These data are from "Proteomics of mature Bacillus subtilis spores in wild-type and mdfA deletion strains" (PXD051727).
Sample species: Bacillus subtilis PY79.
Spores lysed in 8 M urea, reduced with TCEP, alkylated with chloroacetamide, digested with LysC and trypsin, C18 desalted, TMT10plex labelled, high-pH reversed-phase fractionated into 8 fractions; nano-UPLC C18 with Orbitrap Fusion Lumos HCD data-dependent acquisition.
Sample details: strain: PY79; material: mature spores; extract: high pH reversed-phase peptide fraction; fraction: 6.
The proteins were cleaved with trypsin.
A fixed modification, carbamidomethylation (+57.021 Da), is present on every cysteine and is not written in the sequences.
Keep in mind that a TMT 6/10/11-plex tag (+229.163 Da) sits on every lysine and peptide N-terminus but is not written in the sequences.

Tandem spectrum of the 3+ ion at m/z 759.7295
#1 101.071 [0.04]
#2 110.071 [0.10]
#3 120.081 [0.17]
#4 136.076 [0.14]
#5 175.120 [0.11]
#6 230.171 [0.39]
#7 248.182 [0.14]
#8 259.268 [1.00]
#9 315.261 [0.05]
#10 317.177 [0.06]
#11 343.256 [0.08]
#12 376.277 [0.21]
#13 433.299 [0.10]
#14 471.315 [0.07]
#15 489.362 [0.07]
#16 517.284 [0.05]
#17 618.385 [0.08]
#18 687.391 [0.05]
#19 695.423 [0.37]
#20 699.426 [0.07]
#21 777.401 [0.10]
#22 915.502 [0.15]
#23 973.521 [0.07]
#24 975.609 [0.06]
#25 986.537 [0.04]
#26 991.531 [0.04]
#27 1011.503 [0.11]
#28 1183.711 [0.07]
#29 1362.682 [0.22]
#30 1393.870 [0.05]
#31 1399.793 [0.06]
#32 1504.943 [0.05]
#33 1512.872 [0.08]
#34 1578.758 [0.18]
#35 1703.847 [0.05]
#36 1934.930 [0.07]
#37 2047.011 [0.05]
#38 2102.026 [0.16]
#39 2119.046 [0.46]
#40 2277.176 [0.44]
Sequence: none found
Observed mass: 2276.167 Da